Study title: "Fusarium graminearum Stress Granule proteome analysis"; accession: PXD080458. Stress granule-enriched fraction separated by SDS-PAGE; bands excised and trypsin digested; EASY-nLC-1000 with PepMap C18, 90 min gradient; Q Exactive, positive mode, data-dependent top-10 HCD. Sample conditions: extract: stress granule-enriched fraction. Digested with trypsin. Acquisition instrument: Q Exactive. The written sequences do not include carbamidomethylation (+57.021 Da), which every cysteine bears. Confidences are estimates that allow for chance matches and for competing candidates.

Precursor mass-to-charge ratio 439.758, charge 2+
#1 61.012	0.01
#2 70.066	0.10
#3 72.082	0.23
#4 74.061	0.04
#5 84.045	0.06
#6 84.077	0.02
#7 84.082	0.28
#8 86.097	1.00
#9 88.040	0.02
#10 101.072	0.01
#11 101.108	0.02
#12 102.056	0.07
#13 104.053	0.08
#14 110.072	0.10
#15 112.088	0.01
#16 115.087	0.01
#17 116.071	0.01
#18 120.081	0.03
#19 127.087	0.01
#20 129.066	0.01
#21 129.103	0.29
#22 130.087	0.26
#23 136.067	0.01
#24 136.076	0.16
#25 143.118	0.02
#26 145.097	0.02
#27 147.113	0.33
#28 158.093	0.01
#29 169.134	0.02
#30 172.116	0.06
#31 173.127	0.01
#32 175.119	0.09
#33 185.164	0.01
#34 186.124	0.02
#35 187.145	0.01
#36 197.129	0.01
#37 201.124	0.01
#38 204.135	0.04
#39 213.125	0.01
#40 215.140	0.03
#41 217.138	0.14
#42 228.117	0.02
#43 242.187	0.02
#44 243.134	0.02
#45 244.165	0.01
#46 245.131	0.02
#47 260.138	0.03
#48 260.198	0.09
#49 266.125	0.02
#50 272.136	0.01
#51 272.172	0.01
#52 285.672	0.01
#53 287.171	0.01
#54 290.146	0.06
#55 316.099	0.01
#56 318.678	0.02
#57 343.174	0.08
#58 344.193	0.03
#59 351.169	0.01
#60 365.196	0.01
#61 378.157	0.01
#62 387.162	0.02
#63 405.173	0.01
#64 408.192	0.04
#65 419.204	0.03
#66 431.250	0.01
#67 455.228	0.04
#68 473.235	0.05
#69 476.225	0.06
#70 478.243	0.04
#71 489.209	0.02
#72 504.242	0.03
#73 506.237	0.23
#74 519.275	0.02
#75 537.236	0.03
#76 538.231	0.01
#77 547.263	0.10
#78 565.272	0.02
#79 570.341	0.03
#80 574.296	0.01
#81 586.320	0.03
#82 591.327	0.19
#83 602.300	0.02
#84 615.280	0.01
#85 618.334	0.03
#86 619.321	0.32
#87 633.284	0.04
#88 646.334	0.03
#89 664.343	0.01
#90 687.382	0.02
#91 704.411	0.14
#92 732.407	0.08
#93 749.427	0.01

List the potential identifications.
RGEYLLK
Estimated confidence: very likely
Lower-ranked matches: none close

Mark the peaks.
147.113 -> y1, 260.198 -> y2, 343.174 -> b3, 506.237 -> b4, 619.321 -> b5, 732.407 -> b6, 129.103 -> y1-H2O, 130.087 -> y1-NH3, 242.187 -> y2-H2O, 489.209 -> b4-NH3, 602.300 -> b5-NH3, 478.243 -> a4, 591.327 -> a5, 704.411 -> a6, 431.250 -> parent-NH3 2+, 84.045 -> E-H2O immonium, 84.082 -> K-NH3 immonium, 86.097 -> L/I immonium, 101.108 -> K immonium, 102.056 -> E immonium, 112.088 -> R-NH3 immonium, 136.076 -> Y immonium
Further peaks fit a co-eluting peptide: EGIHGAVLEGM[Oxidation]GK, 3+, precursor 438.56. Ions: 204.135 -> y2, 351.169 -> y3, 408.192 -> y4, 537.236 -> y5, 565.272 -> b6, 664.343 -> b7